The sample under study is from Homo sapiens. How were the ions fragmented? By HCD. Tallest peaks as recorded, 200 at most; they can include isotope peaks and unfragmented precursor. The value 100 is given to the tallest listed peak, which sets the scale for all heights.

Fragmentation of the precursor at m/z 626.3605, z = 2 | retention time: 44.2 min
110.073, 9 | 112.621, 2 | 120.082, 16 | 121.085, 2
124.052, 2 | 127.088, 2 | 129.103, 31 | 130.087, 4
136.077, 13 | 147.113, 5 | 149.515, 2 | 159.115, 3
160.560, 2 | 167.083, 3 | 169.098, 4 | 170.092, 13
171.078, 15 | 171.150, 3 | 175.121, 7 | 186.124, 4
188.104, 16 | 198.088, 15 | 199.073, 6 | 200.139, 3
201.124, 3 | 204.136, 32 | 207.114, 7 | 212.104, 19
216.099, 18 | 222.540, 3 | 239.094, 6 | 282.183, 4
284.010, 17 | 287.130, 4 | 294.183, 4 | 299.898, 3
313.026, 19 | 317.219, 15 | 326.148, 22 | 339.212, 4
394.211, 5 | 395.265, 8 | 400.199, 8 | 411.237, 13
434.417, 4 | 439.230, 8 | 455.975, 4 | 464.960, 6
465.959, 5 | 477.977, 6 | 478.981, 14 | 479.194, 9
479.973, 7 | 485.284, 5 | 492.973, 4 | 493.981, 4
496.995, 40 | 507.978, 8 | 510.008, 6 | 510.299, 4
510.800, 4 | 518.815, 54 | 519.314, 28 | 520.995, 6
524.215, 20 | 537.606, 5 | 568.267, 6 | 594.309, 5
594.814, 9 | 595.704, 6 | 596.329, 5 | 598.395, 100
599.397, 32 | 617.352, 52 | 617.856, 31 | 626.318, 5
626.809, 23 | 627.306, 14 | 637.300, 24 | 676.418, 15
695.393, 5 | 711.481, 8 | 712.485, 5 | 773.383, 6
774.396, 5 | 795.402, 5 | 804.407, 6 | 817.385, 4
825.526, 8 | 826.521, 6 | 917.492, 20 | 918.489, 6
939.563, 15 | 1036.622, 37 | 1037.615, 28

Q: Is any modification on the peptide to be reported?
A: No, nothing to report.

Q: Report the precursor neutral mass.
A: 1250.706 Da, which is the difference m/z − 1.00728 multiplied by 2.

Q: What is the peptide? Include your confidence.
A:
  QSPNNIPALLGK	confident

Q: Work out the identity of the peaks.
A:
129.103  y1-H2O
130.087  y1-NH3
147.113  y1
169.098  int(PA)
186.124  y2-H2O
188.104  a2
198.088  b2-H2O
199.073  b2-NH3
204.136  y2
212.104  int(PN)
216.099  b2
282.183  int(IPA)
317.219  y3
326.148  int(PNN)
395.265  int(IPAL)
439.230  int(PNNI)
510.299  y10-NH3²⁺
510.800  y10-NH3²⁺ 13C
518.815  y10²⁺
519.314  y10²⁺ 13C
524.215  b5-NH3
598.395  y6
599.397  y6 13C
617.352  precursor-H2O²⁺
617.856  precursor-H2O²⁺ 13C
637.300  b6-NH3
711.481  y7
712.485  y7 13C
804.407  b8-H2O
825.526  y8
917.492  b9-H2O
918.489  b9-H2O 13C
939.563  y9
1036.622  y10